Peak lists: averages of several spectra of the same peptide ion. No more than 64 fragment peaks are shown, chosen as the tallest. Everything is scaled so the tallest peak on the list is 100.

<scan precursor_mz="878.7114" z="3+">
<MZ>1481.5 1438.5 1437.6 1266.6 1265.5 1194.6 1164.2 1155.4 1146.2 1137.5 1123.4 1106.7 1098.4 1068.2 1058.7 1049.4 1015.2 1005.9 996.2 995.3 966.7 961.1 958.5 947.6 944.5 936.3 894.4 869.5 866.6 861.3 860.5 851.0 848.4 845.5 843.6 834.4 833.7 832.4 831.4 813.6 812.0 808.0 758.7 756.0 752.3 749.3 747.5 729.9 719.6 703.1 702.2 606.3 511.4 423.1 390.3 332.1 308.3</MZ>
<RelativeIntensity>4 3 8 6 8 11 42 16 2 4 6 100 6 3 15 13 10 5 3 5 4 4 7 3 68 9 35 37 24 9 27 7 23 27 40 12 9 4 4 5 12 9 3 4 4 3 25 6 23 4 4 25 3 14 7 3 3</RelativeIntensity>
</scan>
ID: FC(cam)DPNITPHDGDASLC(cam)DISEGSAR, confident
Mods: carbamidomethylation on C2 and carbamidomethylation on C16; Intensity explained: 58%; Bonds covered: 13 of 23; Residues the ladder does not order: F1-C2, P4-I6, H9-D10, G11-D12, S14-C16, G21-R24
Explained peaks: 1106.7: y21++, 944.5: y18++, 1164.2: y22++, 845.5: y16++, 606.3: y6+, 747.5: b6+, 848.4: b7+, 719.6: y14++, 1058.7: b19++, 423.1: b3+, 834.4: y8+, 812.0: b15-H2O++, 1194.6: y11+, 1015.2: b18++, 1437.6: y14+, 1265.5: y12+, 958.5: b17++, 390.3: y4+, 1266.6: y12+ 13C, 831.4: b7-NH3+, 1438.5: y14+ 13C

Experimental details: Species: Schizosaccharomyces pombe. The fragmentation method was CID. Low-resolution MS/MS; allow 0.5 m/z on fragment masses.